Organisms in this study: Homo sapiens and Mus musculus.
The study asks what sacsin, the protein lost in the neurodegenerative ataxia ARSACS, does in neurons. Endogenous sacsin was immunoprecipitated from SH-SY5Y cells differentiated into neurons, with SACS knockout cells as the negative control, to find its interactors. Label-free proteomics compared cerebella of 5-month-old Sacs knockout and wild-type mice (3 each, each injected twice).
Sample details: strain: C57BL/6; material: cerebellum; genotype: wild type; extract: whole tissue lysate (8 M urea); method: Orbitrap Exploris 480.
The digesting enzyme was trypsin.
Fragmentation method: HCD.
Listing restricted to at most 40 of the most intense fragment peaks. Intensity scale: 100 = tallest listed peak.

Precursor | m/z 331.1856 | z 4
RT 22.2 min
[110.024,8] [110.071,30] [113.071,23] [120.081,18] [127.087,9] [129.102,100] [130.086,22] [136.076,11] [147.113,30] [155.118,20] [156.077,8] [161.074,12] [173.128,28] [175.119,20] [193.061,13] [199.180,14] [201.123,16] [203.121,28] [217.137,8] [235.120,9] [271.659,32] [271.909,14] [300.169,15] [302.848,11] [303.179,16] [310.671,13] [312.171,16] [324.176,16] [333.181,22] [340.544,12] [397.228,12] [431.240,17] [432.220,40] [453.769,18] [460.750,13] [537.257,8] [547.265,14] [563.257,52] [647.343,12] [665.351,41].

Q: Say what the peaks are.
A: 147.113 is y1 +K, 431.240 is y3 +FH, 665.351 is y5 +PH, 333.181 is y5^2+, 397.228 is y6^2+ +K, 453.769 is y7^2+ +L, 302.848 is y7^3+, 340.544 is y8^3+ +I, 129.102 is y1-H2O, 130.086 is y1-NH3, 110.071 is immonium H, 120.081 is immonium F

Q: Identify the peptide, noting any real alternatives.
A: {"NGMILKPHFHK": 0.99}